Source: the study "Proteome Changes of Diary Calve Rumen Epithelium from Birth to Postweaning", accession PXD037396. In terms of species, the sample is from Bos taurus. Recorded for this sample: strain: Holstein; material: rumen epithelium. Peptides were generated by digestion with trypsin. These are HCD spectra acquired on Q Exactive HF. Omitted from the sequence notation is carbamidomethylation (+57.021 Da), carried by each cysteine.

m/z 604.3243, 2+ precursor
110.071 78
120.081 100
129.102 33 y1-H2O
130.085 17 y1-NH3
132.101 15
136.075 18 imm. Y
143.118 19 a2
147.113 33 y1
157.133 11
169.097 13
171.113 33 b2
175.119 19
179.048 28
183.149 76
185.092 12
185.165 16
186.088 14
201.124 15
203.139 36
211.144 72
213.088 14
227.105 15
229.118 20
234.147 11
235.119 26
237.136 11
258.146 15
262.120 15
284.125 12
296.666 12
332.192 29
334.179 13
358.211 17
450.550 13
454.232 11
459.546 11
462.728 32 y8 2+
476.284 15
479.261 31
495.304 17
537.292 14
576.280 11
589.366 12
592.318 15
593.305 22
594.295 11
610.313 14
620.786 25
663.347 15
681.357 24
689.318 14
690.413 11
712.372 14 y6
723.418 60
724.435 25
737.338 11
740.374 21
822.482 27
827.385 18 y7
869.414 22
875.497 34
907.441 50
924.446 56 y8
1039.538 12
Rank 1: LGIPDAMSYIK
Confidence: confident
PTMs: none; Calculated mass: 1206.6318 Da; Explained intensity: 18%; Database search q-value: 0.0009; Source protein: E3 UFM1-protein ligase 1 (UFL1, A1A4I9)